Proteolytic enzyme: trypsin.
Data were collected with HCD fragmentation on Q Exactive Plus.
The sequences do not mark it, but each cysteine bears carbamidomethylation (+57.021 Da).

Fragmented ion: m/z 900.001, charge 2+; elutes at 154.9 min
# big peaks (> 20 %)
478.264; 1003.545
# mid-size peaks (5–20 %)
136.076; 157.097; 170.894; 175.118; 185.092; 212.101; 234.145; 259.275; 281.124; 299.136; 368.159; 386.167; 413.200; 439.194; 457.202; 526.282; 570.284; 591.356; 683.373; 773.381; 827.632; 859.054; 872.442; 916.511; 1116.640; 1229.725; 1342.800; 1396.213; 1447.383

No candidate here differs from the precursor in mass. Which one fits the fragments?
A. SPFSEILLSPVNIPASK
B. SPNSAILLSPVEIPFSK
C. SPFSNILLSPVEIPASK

The answer is SPNSAILLSPVEIPFSK, option B.

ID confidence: near certain, 99%
What each peak is: [(157.097, "a2"), (185.092, "b2"), (212.101, "int PN"), (234.145, "y2"), (281.124, "b3-18"), (299.136, "b3"), (368.159, "b4-18"), (386.167, "b4"), (413.200, "int SPVE"), (439.194, "b5-18"), (457.202, "b5"), (478.264, "y4"), (570.284, "b6"), (591.356, "y5"), (683.373, "b7"), (916.511, "y8"), (1003.545, "y9"), (1116.640, "y10"), (1229.725, "y11"), (1342.800, "y12")]